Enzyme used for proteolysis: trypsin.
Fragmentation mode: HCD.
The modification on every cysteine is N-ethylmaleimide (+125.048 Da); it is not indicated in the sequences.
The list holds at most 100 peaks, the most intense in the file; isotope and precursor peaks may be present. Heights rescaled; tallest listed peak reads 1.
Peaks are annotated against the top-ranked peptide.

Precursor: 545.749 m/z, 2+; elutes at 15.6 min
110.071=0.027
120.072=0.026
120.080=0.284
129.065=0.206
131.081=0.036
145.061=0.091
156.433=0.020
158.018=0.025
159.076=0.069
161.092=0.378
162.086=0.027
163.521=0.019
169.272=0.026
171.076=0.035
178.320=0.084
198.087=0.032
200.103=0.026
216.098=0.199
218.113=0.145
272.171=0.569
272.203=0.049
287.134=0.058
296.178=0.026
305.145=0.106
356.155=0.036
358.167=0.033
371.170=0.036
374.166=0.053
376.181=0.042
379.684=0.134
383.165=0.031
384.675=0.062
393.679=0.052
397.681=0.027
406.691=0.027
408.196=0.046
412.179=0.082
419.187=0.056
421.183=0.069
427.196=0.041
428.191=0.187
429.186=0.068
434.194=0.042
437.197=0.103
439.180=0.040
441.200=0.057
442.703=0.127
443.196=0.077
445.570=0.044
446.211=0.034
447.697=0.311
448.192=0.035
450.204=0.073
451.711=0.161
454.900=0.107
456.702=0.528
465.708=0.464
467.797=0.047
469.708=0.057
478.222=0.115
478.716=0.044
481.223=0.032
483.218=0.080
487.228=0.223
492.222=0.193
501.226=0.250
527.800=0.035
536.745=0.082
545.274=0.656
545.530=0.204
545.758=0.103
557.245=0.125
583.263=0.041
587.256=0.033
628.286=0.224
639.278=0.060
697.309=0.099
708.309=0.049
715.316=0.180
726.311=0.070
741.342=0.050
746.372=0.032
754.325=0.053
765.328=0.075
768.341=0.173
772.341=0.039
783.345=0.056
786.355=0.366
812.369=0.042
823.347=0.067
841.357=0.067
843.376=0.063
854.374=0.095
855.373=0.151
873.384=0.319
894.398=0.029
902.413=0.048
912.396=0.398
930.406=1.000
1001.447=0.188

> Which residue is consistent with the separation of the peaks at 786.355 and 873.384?
The residue mass of serine (S) is 87.032, which matches the gap of 87.029.

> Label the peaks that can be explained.
y2 = 161.092, y3 = 218.113, y4 = 305.145, y5 = 376.181, b4 = 429.186, b5 = 557.245, b6 = 628.286, b7 = 715.316, b7++ = 358.167, b8 = 786.355, b8++ = 393.679, b9 = 873.384, b9++ = 437.197, b10 = 930.406, b10++ = 465.708, b11 = 1001.447, b11++ = 501.226, y3-H2O = 200.103, y4-H2O = 287.134, b7-H2O = 697.309, b8-H2O = 768.341, b8-H2O++ = 384.675, b9-H2O = 855.373, b9-H2O++ = 428.191, b10-H2O = 912.396, b10-H2O++ = 456.702, b11-H2O++ = 492.222, a10 = 902.413, precursor-H2O++ = 536.745, int. GA = 129.065, int. AS-CO = 131.081, int. GS = 145.061, int. AS = 159.076, int. ASG-H2O = 198.087, int. ASG = 216.098, immonium H = 110.071, immonium F = 120.080

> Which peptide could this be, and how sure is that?
FGSHQASASGAA
Probability correct: 0.99

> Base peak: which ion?
The peak at m/z 930.406 is b10: the first 10 residues (FGSHQASASG), charge 1+.

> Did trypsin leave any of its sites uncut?
Missed cleavages: none.